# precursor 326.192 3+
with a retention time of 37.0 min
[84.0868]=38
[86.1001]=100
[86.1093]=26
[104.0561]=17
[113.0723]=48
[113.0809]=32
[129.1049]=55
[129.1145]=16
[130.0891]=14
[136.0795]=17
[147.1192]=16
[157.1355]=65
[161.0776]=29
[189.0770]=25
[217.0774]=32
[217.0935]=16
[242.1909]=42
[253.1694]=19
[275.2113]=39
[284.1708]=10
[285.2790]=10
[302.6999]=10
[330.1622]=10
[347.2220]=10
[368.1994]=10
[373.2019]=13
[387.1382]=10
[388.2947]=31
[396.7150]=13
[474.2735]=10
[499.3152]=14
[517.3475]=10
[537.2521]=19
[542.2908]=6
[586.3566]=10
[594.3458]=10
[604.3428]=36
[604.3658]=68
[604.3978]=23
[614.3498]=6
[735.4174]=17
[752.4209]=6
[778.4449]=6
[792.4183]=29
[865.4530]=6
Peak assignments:
- y_2 +KK, 275.2113
- y_3 +L, 388.2947
- y_5 +SE, 604.3658
- y_6 +M, 735.4174
- y_7 +G, 792.4183
- y_7++, 396.7150
- y_4-H2O, 499.3152
- y_5-H2O, 586.3566
- a_2, 157.1355
Candidates:
- AIGMSELKK 98%
PTMs: none
Calculated mass: 975.5423 Da
Intensity explained: 27%
Bonds covered: 5 of 8
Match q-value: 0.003
From protein: Elongation factor P (efp, P56004)
Organism: Helicobacter pylori

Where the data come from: The sample: organism: Helicobacter pylori. The enzyme used for digestion was trypsin.